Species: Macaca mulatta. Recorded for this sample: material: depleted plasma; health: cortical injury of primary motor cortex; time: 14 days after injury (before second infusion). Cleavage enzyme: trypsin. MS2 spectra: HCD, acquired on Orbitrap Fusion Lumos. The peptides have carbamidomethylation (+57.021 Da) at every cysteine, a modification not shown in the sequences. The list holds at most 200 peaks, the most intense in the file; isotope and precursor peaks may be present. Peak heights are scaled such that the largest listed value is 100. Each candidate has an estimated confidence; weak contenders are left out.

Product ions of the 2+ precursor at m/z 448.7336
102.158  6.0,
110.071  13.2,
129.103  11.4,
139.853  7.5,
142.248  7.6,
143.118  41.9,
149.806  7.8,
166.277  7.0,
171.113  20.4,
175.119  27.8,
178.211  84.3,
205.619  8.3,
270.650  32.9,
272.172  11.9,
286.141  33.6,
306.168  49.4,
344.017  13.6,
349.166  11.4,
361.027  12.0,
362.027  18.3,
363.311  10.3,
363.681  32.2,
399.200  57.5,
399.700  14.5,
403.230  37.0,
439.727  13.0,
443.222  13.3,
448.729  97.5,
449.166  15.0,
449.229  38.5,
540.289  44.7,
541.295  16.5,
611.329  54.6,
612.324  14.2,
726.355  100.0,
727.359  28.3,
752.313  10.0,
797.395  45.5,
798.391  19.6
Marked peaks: 175.119 (y1 +R), 403.230 (y3 +LD), 540.289 (y4 +H), 270.650 (y4(2+)), 611.329 (y5 +A), 306.168 (y5(2+)), 726.355 (y6 +D), 363.681 (y6(2+)), 797.395 (y7 +A), 399.200 (y7(2+)), 171.113 (b2 +VA), 286.141 (b3 +D), 143.118 (a2), 439.727 (precursor-H2O(2+)), 110.071 (H immonium), 399.700 (y7(2+) isotope), 541.295 (y4 isotope), 727.359 (y6 isotope), 798.391 (y7 isotope)
Possible identities:
1. VADAHLDR (99%)
Monoisotopic mass: 895.4512 Da
Precursor mass error: +1.6 ppm
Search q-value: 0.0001
Precursor neutral mass: 895.453 Da